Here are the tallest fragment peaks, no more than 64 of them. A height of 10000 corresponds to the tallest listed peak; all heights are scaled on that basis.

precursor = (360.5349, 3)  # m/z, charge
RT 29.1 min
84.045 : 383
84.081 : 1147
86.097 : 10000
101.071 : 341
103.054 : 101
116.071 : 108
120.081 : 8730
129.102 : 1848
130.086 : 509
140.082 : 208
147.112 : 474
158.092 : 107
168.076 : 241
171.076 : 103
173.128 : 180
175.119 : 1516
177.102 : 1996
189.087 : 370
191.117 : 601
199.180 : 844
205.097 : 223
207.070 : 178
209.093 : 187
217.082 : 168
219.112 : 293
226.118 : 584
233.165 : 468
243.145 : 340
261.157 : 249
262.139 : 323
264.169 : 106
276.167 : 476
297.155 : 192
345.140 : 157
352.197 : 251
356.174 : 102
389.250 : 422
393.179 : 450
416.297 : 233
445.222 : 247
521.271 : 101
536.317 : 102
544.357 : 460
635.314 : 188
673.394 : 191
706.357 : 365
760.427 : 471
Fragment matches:
84.08  immonium K-NH3
86.10  immonium L/I
120.08  immonium F
129.10  y1-H2O
130.09  y1-NH3
147.11  y1
191.12  internal FA-CO
199.18  a2
219.11  internal FA
233.17  internal IF-CO
243.15  internal NK
261.16  internal IF
262.14  y2
393.18  y3
445.22  internal ANKM
521.27  y4
635.31  y5
706.36  y6
Rank 1: IIFANKMDK
Estimated confidence: 99%
Alternatives: none in contention
Chemical formula: C49H82N12O13S
Error: -1.5 ppm
Share of listed intensity explained: 73%
Observed mass: 1078.583 Da

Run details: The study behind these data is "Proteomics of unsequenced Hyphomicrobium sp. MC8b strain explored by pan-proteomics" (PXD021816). The specimen is from Hyphomicrobium sp. MC8b. Sample conditions: strain: MC8b; material: cells; medium: mineral minimal medium; time: exponential phase; genome: PRJEB40967. Protease: trypsin. The peptides were measured on Q Exactive HF.